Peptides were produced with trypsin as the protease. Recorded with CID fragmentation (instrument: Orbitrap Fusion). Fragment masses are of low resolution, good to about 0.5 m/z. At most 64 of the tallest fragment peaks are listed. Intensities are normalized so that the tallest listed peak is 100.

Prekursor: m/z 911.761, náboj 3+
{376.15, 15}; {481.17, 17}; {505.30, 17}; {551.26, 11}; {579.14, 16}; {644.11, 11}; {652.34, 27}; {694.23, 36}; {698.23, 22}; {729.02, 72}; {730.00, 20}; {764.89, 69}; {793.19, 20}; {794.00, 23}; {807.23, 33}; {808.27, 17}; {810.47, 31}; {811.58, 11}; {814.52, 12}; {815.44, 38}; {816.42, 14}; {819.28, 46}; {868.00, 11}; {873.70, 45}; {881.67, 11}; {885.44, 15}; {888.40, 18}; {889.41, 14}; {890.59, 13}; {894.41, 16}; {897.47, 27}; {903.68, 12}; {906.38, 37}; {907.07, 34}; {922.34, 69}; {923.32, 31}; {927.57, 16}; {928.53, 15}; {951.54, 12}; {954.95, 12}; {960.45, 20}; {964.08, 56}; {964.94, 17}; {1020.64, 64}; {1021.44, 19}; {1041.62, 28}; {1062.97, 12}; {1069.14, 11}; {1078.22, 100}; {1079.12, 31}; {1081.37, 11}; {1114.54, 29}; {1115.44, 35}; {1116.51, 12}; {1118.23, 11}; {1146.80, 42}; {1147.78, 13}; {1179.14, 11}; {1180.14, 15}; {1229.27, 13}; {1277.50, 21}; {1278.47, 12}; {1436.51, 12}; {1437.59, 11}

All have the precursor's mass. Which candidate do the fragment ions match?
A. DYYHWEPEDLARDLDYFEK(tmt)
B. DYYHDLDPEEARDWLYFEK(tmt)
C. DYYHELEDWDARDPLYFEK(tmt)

DYYHDLDPEEARDWLYFEK(tmt), candidate B. Matches (b and y ions) = 13 for A, 23 for B and 13 for C.

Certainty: near certain
Assignments: 376.15 [y1] | 505.30 [y2] | 551.26 [a4] | 579.14 [b4] | 652.34 [y3] | 694.23 [b5] | 729.02 [y9++] | 764.89 [y16+++] | 807.23 [b6] | 808.27 [b6 iso1] | 810.47 [b13++] | 815.44 [y4] | 816.42 [y4 iso1] | 819.28 [y17+++] | 873.70 [y18+++] | 894.41 [b14-H2O++ or a7] | 897.47 [y12-H2O++] | 903.68 [b14++] | 922.34 [b7] | 923.32 [b7 iso1] | 928.53 [y5] | 954.95 [y13-H2O++] | 964.08 [y13++] | 1020.64 [y14++] | 1041.62 [b16++] | 1069.14 [y15-H2O++] | 1078.22 [y15++] | 1114.54 [y6] | 1115.44 [b17++] | 1146.80 [y16++] | 1277.50 [b10] | 1278.47 [b10 iso1]